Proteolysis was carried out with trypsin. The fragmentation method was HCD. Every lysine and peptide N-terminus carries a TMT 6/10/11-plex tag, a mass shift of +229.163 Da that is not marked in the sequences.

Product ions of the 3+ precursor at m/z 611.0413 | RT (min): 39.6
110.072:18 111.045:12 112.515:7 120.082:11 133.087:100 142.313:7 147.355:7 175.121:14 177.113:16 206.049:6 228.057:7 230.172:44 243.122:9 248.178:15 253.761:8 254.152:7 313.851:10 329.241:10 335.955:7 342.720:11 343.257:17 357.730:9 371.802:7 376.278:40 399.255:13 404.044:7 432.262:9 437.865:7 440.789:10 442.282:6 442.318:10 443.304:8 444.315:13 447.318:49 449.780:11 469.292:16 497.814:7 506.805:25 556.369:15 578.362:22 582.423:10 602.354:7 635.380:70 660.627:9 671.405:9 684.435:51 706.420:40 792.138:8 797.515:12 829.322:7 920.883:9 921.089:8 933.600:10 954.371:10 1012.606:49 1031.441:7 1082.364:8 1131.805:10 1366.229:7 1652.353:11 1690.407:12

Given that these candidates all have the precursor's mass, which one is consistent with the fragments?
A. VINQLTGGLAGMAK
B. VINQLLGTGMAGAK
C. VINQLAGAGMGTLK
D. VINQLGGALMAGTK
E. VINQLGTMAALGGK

Candidate A. How many b and y ions does each candidate match? 10 for A, 8 for B, 6 for C, 6 for D and 6 for E.

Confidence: 0.99
Explained peaks: y1 = 376.278, y2 = 447.318, y3 = 578.362, y4 = 635.380, y5 = 706.420, b1 = 329.241, b3 = 556.369, b4 = 684.435, b5 = 797.515, b8 = 1012.606, intact tag = 230.172